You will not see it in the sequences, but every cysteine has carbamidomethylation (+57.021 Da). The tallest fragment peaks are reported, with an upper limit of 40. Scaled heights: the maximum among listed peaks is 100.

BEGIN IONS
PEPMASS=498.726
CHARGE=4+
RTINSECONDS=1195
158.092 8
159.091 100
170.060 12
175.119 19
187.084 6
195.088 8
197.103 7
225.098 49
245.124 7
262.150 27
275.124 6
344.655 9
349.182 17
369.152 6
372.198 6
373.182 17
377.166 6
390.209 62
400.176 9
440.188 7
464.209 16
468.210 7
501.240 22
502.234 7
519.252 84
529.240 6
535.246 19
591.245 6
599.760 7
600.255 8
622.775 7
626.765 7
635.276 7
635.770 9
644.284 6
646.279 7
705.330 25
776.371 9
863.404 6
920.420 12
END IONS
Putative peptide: HSGSASRN[Deamidated]HHGSAWEQSR [65%]; else HSGSASR[Deamidated]NHHGSAWEQSR [25%]; else other [10%]
Too few site-determining ions to place the modification firmly.
Taxon: Homo sapiens
Observed mass: 1990.875 Da
Ion assignments for the leading candidate: 159.09 is imm(W), 519.25 is y4, 390.21 is y3, 225.10 is b2, 262.15 is y2, 705.33 is y5, 501.24 is y4-H2O, 175.12 is y1, 373.18 is y3-NH3, 920.42 is y8, 344.66 is y5-NH3^2+, 776.37 is y6, 635.77 is b13-NH3^2+, 158.09 is y1-NH3, 195.09 is internal HG, 600.26 is b12-NH3^2+, 635.28 is b13-H2O^2+, 245.12 is y2-NH3, 646.28 is y11-H2O^2+, 197.10 is a2, 440.19 is b5, 599.76 is b12-H2O^2+, 468.21 is b9^2+, 529.24 is y9^2+, 372.20 is y3-H2O, 377.17 is b11^3+, 275.12 is internal HH, 369.15 is b4, 644.28 is b13^2+, 863.40 is y7

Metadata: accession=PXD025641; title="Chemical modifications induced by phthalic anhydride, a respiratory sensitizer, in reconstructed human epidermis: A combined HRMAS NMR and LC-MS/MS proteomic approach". Sample from Homo sapiens. Recorded for this sample: material: reconstructed human epidermis; treatment: phthalic anhydride (13C). Proteins were subjected to digestion with trypsin. Acquired on Q Exactive HF.